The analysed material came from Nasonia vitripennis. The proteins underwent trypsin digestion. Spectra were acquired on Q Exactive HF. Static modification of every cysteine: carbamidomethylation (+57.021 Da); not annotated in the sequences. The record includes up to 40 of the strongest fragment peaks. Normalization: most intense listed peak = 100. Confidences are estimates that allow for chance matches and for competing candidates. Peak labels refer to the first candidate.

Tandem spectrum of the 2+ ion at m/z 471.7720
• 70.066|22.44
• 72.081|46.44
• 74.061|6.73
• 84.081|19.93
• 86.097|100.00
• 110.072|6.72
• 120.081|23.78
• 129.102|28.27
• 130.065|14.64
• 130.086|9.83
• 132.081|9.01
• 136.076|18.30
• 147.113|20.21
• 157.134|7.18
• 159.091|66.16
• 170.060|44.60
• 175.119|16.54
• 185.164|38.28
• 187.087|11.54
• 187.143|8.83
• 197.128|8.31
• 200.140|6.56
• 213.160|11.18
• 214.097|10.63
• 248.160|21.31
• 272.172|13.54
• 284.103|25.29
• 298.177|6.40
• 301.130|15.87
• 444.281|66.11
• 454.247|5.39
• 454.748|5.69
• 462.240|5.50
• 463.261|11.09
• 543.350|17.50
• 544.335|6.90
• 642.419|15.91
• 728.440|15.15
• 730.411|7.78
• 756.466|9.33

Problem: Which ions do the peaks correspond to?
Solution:
147.113  y1
248.160  y2
444.281  y4
543.350  y5
642.419  y6
756.466  y7
301.130  b2
129.102  y1-18
130.086  y1-17
284.103  b2-17
463.261  p-17^2
197.128  internal VP
298.177  internal PVT
70.066  imm. P
72.081  imm. V
74.061  imm. T
84.081  imm. K-17
159.091  imm. W

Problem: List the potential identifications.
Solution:
* WNVVPVTK (99%)

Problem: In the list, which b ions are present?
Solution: b2.

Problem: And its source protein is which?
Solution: Serine/threonine-protein phosphatase 4 regulatory subunit 1 (100120252, A0A7M7G4L5), residues 349 to 356.